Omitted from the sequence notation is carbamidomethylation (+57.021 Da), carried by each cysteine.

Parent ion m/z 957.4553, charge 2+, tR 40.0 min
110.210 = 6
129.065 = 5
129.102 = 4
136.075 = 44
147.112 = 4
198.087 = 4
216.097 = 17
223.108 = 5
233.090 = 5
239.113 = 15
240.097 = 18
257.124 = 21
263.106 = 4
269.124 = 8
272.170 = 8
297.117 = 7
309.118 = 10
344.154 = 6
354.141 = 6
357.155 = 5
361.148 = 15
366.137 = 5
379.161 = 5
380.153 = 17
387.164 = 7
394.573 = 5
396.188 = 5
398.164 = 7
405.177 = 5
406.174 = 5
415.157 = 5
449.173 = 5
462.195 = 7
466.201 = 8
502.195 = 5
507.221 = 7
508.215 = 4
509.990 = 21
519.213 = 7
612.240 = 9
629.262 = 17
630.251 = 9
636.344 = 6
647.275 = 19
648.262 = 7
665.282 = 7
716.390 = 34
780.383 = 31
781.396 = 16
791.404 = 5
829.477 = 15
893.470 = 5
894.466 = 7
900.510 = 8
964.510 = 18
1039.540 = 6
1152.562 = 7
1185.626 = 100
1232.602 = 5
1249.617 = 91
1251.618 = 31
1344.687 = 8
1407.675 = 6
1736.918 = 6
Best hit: YSQQGTPGMALGSM[Oxidation]GSVVK
Estimated confidence: 99%
Calculated mass: 1912.9023 Da; Precursor error: -3.3 ppm; Matched intensity: 57%; Bonds covered: 9 of 18; Protein match: Transcription factor SOX-2 (SOX2, P48431); Residues: 227-245; Species: Homo sapiens; Measured neutral mass: 1912.896 Da; Residues the ladder does not order: Y1-Q3, G5-T6, G8-M9, G12-S13, M14-V18
Labelled peaks: 1185.626 y13-CH4SO; 1249.617 y13; 136.075 Imm-Y; 716.390 y8-CH4SO; 780.383 y8; 647.275 b6-H2O; 964.510 y10; 361.148 b3-H2O; 829.477 y9-CH4SO; 900.510 y10-CH4SO; 648.262 b6-NH3; 507.221 b4; 1152.562 y12; 665.282 b6; 1407.675 y15; 344.154 internal SQQ; 636.344 y6; 1232.602 y13-NH3; 233.090 b2-H2O; 893.470 y9; 379.161 b3; 405.177 internal LGSM[Oxidation]; 357.155 internal PGMA; 223.108 a2; 129.102 y1-H2O; 147.112 y1

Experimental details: The sample was sourced from Homo sapiens. Fragmentation by HCD.